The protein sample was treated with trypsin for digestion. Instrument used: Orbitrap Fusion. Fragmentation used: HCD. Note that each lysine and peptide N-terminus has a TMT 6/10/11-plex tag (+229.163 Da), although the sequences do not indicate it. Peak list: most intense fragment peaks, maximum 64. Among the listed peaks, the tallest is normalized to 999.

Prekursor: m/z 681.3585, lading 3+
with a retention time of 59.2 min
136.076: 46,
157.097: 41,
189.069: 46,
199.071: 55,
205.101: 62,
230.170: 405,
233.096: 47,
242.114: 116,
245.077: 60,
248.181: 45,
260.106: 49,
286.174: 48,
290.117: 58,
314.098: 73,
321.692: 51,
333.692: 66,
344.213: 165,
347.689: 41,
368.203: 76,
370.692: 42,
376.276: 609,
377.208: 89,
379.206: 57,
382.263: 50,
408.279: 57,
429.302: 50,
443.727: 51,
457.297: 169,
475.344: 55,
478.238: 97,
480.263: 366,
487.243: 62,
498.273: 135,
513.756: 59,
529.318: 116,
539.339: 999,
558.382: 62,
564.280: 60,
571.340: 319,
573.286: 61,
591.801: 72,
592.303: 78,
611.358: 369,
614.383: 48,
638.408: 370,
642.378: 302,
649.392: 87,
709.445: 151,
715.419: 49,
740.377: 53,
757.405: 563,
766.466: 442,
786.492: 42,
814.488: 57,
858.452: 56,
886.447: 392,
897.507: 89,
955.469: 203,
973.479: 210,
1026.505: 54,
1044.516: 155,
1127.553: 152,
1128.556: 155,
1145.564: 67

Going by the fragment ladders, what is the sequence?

With m/z 681.3585 and charge 3+, the precursor has a neutral mass of 2041.054 Da.

y series, reading in from the C-terminus, initial value water plus a proton (19.018):
y1 376.276: +357.258 = K(+229.16)
y2 539.339: +163.063 = Y
y3 638.408: +99.069 = V
y4 709.445: +71.037 = A
y5 766.466: +57.021 = G
y6 897.507: +131.041 = M
Last y ion to MH+: 1144.55 = unidentified residues

b ladder, starting at 1.007 for a proton, read from the N-terminus:
b1 344.213: +343.206 = N with the terminal +229.16
b2 457.297: +113.084 = L/I
b3 571.340: +114.043 = N
b4 642.378: +71.038 = A
b5 757.405: +115.027 = D
b6 886.447: +129.042 = E
b7 973.479: +87.032 = S
b8 1044.516: +71.037 = A
b9 1145.564: +101.048 = T

The spectrum is assigned to NLNADESATMGAVYK, calculated mass 2041.056 Da. The steps do not tell L from I, so the letters chosen there are not shown by the ladders.

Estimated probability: 99%
Peak identities: 376.28 y1, 539.34 y2, 638.41 y3, 709.45 y4, 766.47 y5, 897.51 y6, 344.21 b1, 457.30 b2, 571.34 b3, 642.38 b4, 757.41 b5, 886.45 b6, 973.48 b7, 1044.52 b8, 1145.56 b9, 740.38 b5-NH3, 955.47 b7-H2O, 1026.51 b8-H2O, 1127.55 b9-H2O, 429.30 a2, 614.38 a4, 858.45 a6, 189.07 int(MG), 205.10 int(TM-CO), 233.10 int(TM), 245.08 int(DE), 260.11 int(MGA), 290.12 int(TMG), 136.08 Y immonium, 230.17 tag ion, 1128.56 b9-H2O M+1